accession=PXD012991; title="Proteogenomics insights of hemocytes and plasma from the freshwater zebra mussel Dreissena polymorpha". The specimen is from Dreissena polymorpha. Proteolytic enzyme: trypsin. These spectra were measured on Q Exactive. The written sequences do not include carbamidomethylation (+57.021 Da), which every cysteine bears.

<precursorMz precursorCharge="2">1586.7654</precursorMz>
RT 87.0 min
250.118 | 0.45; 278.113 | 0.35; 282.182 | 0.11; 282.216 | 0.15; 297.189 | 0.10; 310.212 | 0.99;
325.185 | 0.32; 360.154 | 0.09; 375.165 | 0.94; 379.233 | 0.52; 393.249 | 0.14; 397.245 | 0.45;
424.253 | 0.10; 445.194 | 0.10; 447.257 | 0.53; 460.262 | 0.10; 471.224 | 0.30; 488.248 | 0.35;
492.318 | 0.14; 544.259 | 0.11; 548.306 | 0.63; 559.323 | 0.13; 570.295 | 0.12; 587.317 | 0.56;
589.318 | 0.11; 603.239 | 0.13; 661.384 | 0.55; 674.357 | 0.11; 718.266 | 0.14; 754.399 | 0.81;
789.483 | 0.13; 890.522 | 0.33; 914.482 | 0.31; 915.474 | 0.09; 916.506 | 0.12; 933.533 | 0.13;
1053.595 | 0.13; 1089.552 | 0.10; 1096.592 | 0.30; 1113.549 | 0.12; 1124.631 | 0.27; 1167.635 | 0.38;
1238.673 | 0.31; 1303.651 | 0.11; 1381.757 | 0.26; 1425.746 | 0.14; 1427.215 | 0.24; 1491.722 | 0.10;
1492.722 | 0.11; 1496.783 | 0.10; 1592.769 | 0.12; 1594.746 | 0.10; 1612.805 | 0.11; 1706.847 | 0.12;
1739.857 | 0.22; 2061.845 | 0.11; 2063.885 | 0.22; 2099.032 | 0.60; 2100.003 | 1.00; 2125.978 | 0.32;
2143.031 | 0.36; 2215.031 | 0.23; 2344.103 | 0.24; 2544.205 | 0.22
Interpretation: no peptide assigned